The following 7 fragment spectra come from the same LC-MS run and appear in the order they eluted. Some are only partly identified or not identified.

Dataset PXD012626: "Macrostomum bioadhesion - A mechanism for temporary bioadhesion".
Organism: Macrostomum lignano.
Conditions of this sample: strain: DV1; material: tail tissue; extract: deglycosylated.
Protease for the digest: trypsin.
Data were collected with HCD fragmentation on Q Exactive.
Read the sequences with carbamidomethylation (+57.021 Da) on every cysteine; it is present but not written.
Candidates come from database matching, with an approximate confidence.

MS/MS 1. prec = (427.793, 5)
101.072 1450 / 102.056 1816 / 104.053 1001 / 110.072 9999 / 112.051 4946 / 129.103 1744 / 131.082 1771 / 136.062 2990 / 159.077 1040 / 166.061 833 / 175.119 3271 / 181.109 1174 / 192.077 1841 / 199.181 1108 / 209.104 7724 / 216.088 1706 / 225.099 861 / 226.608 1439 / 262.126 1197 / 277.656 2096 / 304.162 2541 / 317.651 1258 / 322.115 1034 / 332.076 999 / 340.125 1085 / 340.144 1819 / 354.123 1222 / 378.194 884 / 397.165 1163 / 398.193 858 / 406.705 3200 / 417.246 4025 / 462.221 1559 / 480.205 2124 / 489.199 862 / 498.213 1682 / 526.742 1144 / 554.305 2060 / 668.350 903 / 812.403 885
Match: AHMGTASDHSAQEGSNHLER (99%)
Peak labels:
101.072 1450 Q immonium / 102.056 1816 E immonium / 104.053 1001 M immonium / 110.072 9999 H immonium / 112.051 4946 ? / 129.103 1744 ? / 131.082 1771 GT-CO internal / 136.062 2990 ? / 159.077 1040 GT internal / 166.061 833 ? / 175.119 3271 y1 / 181.109 1174 a2 / 192.077 1841 ? / 199.181 1108 ? / 209.104 7724 b2 / 216.088 1706 ? / 225.099 861 HS internal / 226.608 1439 ? / 262.126 1197 ? / 277.656 2096 y4²⁺ / 304.162 2541 y2 / 317.651 1258 ? / 322.115 1034 SDH-H2O internal / 332.076 999 ? / 340.125 1085 SDH internal / 340.144 1819 b3 / 354.123 1222 ? / 378.194 884 y6²⁺ / 397.165 1163 b4 / 398.193 858 y7-NH3²⁺ / 406.705 3200 y7²⁺ / 417.246 4025 y3 / 462.221 1559 y8-H2O²⁺ / 480.205 2124 b5-H2O / 489.199 862 b10-H2O²⁺ / 498.213 1682 b5 / 526.742 1144 y9-NH3²⁺ / 554.305 2060 y4 / 668.350 903 y5 / 812.403 885 y7

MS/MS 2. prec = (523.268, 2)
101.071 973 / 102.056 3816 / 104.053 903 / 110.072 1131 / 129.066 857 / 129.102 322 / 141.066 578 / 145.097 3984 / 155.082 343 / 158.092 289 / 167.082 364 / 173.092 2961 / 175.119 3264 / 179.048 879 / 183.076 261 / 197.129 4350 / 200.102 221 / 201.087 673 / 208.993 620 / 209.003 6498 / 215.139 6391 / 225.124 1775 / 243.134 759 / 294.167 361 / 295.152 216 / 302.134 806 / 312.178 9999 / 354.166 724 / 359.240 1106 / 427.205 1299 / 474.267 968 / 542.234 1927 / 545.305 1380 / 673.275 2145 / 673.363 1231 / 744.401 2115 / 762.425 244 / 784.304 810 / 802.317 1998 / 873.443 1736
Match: TAEAQADLAR (99%)
Peak labels:
101.071 973 Q immonium / 102.056 3816 E immonium / 104.053 903 ? / 110.072 1131 ? / 129.066 857 ? / 129.102 322 ? / 141.066 578 ? / 145.097 3984 a2 / 155.082 343 b2-H2O / 158.092 289 y1-NH3 / 167.082 364 ? / 173.092 2961 b2 / 175.119 3264 y1 / 179.048 879 ? / 183.076 261 ? / 197.129 4350 ? / 200.102 221 ? / 201.087 673 ? / 208.993 620 ? / 209.003 6498 ? / 215.139 6391 ? / 225.124 1775 ? / 243.134 759 ? / 294.167 361 ? / 295.152 216 ? / 302.134 806 b3 / 312.178 9999 ? / 354.166 724 ? / 359.240 1106 y3 / 427.205 1299 ? / 474.267 968 y4 / 542.234 1927 ? / 545.305 1380 y5 / 673.275 2145 ? / 673.363 1231 y6 / 744.401 2115 y7 / 762.425 244 ? / 784.304 810 ? / 802.317 1998 ? / 873.443 1736 y8

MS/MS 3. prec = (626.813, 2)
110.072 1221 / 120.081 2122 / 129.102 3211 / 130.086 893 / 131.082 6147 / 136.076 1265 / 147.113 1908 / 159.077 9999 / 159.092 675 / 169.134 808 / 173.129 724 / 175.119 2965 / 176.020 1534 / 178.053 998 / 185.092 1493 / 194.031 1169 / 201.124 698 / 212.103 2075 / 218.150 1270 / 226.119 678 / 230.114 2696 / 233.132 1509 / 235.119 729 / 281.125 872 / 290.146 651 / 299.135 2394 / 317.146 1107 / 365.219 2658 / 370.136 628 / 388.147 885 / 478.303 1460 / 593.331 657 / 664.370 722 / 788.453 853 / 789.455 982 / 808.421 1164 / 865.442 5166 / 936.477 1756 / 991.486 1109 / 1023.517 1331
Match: SAASAGGSADIFAK (99%)
Peak labels:
110.072 1221 ? / 120.081 2122 F immonium / 129.102 3211 y1-H2O / 130.086 893 y1-NH3 / 131.082 6147 a2 / 136.076 1265 ? / 147.113 1908 y1 / 159.077 9999 b2 / 159.092 675 ? / 169.134 808 ? / 173.129 724 ? / 175.119 2965 ? / 176.020 1534 ? / 178.053 998 ? / 185.092 1493 ? / 194.031 1169 ? / 201.124 698 y2-NH3 / 212.103 2075 b3-H2O / 218.150 1270 y2 / 226.119 678 ? / 230.114 2696 b3 / 233.132 1509 ? / 235.119 729 ? / 281.125 872 ? / 290.146 651 ? / 299.135 2394 b4-H2O / 317.146 1107 b4 / 365.219 2658 y3 / 370.136 628 ? / 388.147 885 ? / 478.303 1460 y4 / 593.331 657 y5 / 664.370 722 y6 / 788.453 853 ? / 789.455 982 ? / 808.421 1164 y8 / 865.442 5166 y9 / 936.477 1756 y10 / 991.486 1109 ? / 1023.517 1331 y11

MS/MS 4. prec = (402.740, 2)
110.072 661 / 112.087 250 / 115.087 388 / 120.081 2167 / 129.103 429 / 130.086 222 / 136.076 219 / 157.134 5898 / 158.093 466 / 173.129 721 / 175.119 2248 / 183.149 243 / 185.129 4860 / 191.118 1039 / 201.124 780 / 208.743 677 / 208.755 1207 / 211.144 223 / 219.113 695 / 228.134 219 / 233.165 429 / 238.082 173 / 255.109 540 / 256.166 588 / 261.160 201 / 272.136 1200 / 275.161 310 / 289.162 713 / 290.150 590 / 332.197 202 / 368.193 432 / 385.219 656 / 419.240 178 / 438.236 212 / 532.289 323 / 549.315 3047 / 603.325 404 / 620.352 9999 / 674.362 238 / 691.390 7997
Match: IAAFLNR (90%)
Peak labels:
110.072 661 ? / 112.087 250 R-NH3 immonium / 115.087 388 ? / 120.081 2167 F immonium / 129.103 429 ? / 130.086 222 ? / 136.076 219 ? / 157.134 5898 a2 / 158.093 466 y1-NH3 / 173.129 721 ? / 175.119 2248 y1 / 183.149 243 ? / 185.129 4860 b2 / 191.118 1039 AF-CO internal / 201.124 780 ? / 208.743 677 ? / 208.755 1207 ? / 211.144 223 ? / 219.113 695 AF internal / 228.134 219 LN internal / 233.165 429 FL-CO internal / 238.082 173 ? / 255.109 540 ? / 256.166 588 b3 / 261.160 201 FL internal / 272.136 1200 y2-NH3 / 275.161 310 y4²⁺ / 289.162 713 y2 / 290.150 590 AAF internal / 332.197 202 AFL internal / 368.193 432 ? / 385.219 656 ? / 419.240 178 ? / 438.236 212 ? / 532.289 323 y4-NH3 / 549.315 3047 y4 / 603.325 404 y5-NH3 / 620.352 9999 y5 / 674.362 238 y6-NH3 / 691.390 7997 y6

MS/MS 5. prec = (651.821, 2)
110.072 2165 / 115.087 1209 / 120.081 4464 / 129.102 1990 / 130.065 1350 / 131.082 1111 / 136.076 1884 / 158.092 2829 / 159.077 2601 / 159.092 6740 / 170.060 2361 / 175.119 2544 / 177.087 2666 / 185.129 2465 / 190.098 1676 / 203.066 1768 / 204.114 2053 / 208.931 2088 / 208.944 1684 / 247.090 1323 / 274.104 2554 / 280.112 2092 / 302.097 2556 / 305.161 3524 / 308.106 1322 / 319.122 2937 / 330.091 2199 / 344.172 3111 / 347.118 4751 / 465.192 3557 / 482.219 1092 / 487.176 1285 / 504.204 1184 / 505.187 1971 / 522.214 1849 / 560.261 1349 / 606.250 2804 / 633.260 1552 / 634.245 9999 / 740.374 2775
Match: FVHENLLSADSA (60%)
Peak labels:
110.072 2165 H immonium / 115.087 1209 ? / 120.081 4464 F immonium / 129.102 1990 ? / 130.065 1350 ? / 131.082 1111 ? / 136.076 1884 ? / 158.092 2829 ? / 159.077 2601 y2-H2O / 159.092 6740 ? / 170.060 2361 ? / 175.119 2544 ? / 177.087 2666 y2 / 185.129 2465 ? / 190.098 1676 ? / 203.066 1768 ? / 204.114 2053 ? / 208.931 2088 ? / 208.944 1684 ? / 247.090 1323 ? / 274.104 2554 y3-H2O / 280.112 2092 ? / 302.097 2556 ? / 305.161 3524 ? / 308.106 1322 ? / 319.122 2937 ? / 330.091 2199 ? / 344.172 3111 ? / 347.118 4751 ? / 465.192 3557 ? / 482.219 1092 ? / 487.176 1285 ? / 504.204 1184 ? / 505.187 1971 ? / 522.214 1849 ? / 560.261 1349 ? / 606.250 2804 ? / 633.260 1552 ? / 634.245 9999 ? / 740.374 2775 b6

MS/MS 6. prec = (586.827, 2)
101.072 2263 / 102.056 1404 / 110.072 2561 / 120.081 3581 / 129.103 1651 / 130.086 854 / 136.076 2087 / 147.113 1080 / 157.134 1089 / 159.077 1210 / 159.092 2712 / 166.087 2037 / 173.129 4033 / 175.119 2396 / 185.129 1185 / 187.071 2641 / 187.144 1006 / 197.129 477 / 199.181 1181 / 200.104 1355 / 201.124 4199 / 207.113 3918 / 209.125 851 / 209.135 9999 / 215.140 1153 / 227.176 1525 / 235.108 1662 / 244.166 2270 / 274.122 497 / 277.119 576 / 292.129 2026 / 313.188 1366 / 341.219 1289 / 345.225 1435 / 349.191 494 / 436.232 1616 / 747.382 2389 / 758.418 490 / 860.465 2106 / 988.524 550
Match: IAQLCLEGLR (99%)
Peak labels:
101.072 2263 Q immonium / 102.056 1404 E immonium / 110.072 2561 ? / 120.081 3581 ? / 129.103 1651 ? / 130.086 854 ? / 136.076 2087 ? / 147.113 1080 ? / 157.134 1089 a2 / 159.077 1210 ? / 159.092 2712 ? / 166.087 2037 ? / 173.129 4033 ? / 175.119 2396 y1 / 185.129 1185 b2 / 187.071 2641 ? / 187.144 1006 ? / 197.129 477 ? / 199.181 1181 ? / 200.104 1355 ? / 201.124 4199 ? / 207.113 3918 ? / 209.125 851 ? / 209.135 9999 ? / 215.140 1153 ? / 227.176 1525 ? / 235.108 1662 ? / 244.166 2270 ? / 274.122 497 ? / 277.119 576 ? / 292.129 2026 ? / 313.188 1366 b3 / 341.219 1289 ? / 345.225 1435 y3 / 349.191 494 ? / 436.232 1616 ? / 747.382 2389 y6 / 758.418 490 ? / 860.465 2106 y7 / 988.524 550 y8

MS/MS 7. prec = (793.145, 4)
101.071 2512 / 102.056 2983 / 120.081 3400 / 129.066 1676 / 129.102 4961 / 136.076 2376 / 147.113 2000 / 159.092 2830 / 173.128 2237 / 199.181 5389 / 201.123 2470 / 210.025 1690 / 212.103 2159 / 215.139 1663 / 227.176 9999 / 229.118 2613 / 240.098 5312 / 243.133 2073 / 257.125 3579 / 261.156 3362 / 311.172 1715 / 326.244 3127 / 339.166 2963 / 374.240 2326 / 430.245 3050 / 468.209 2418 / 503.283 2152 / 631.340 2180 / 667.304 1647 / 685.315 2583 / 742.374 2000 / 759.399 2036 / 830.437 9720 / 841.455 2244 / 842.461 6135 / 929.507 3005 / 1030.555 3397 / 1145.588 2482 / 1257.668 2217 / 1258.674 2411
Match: QQVEAELEDVADKLEEQGGATVAQQELNK (90%)
Peak labels:
101.071 2512 a1 / 102.056 2983 E immonium / 120.081 3400 ? / 129.066 1676 GA internal / 129.102 4961 y1-H2O / 136.076 2376 ? / 147.113 2000 y1 / 159.092 2830 ? / 173.128 2237 TV-CO internal / 199.181 5389 ? / 201.123 2470 TV internal / 210.025 1690 ? / 212.103 2159 ? / 215.139 1663 EL-CO internal / 227.176 9999 ? / 229.118 2613 VE internal / 240.098 5312 b2-NH3 / 243.133 2073 EL internal / 257.125 3579 b2 / 261.156 3362 y2 / 311.172 1715 ? / 326.244 3127 ? / 339.166 2963 b3-NH3 / 374.240 2326 y3 / 430.245 3050 ? / 468.209 2418 b4-NH3 / 503.283 2152 y4 / 631.340 2180 y5 / 667.304 1647 b6-H2O / 685.315 2583 b6 / 742.374 2000 y6-NH3 / 759.399 2036 y6 / 830.437 9720 y7 / 841.455 2244 ? / 842.461 6135 ? / 929.507 3005 y8 / 1030.555 3397 y9 / 1145.588 2482 ? / 1257.668 2217 ? / 1258.674 2411 ?